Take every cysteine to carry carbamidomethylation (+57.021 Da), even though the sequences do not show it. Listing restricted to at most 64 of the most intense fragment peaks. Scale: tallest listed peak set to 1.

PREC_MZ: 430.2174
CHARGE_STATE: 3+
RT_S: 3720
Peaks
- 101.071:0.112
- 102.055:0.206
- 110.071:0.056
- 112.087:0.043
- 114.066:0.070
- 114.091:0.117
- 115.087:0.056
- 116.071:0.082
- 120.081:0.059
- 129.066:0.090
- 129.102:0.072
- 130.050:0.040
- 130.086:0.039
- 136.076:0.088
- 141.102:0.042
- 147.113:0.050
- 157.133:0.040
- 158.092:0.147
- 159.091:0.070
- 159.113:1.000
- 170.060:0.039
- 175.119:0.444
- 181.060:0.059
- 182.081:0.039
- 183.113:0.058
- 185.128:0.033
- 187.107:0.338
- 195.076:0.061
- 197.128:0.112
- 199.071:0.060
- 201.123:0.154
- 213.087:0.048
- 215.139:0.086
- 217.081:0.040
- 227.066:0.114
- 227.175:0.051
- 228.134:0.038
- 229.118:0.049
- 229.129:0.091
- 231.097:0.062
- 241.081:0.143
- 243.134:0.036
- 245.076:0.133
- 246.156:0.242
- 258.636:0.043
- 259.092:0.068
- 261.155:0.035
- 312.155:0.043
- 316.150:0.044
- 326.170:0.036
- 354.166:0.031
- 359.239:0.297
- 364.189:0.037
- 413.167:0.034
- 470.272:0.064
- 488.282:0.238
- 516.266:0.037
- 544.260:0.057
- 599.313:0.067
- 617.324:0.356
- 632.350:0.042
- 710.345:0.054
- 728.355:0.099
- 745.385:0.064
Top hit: SVEDIQEELAR - very strong
Mods: none; Elemental formula: C53H89N15O22; Mass error: -0.2 ppm; Explained intensity: 74%; Cleavages seen: 8 of 10; Precursor neutral mass: 1287.630 Da
What each peak is: [(159.113, "a2"), (175.119, "y1"), (617.324, "y5"), (187.107, "b2"), (359.239, "y3"), (246.156, "y2"), (488.282, "y4"), (102.055, "Imm-E"), (201.123, "internal-VE-28"), (158.092, "y1-17"), (241.081, "internal-EE-18"), (245.076, "internal-ED"), (227.066, "internal-ED-18"), (101.071, "Imm-Q"), (728.355, "y6-17"), (229.129, "y2-17"), (215.139, "internal-EL-28"), (259.092, "internal-EE"), (599.313, "y5-18"), (470.272, "y4-18"), (745.385, "y6"), (231.097, "internal-EE-28"), (544.260, "b5"), (229.118, "internal-VE"), (316.150, "b3"), (112.087, "Imm-R-17"), (217.081, "internal-ED-28"), (157.133, "internal-LA-28"), (516.266, "a5"), (364.189, "y6-18^2+"), (243.134, "internal-EL"), (413.167, "b4-18"), (185.128, "internal-LA")]

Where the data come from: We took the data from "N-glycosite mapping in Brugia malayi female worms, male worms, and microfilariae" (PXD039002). Biological source: Brugia malayi. Conditions of this sample: material: microfilariae; time: microfilariae; treatment: PNGase F deglycosylation in 18O water; extract: total tryptic peptides (no enrichment). The protein sample was treated with trypsin for digestion. Peptides were fragmented with HCD and the spectra were recorded on Q Exactive.